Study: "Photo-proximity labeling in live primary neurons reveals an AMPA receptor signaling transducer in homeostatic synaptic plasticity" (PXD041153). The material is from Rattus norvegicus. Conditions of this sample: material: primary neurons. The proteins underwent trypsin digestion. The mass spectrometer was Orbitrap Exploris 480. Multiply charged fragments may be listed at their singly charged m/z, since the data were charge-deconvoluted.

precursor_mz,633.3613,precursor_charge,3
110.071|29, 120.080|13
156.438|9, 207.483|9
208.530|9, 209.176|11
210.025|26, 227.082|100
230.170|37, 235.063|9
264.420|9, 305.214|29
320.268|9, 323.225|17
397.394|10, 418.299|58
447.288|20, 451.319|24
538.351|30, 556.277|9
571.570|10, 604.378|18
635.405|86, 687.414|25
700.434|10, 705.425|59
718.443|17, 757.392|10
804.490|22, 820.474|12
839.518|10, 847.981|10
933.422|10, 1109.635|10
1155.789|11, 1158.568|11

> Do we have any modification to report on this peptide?
Yes, record a TMTpro tag on the N-terminus, oxidation on M8 and a TMTpro tag on K11.

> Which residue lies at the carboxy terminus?
Lysine [K].

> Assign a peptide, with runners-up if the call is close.
(+304.21)-LWTVPTNM(+15.99)PSK(+304.21) (99%)

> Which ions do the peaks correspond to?
635.41 → y3
705.43 → b3
418.30 → b1
538.35 → y2
305.21 → tag ion
687.41 → b3-18
451.32 → y1
804.49 → b4
604.38 → b2
718.44 → y4-64

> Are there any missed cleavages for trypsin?
There are none.

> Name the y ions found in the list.
y1, y2 and y3.

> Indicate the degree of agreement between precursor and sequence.
By calculation the m/z is 633.3616, which means an error of -0.4 ppm.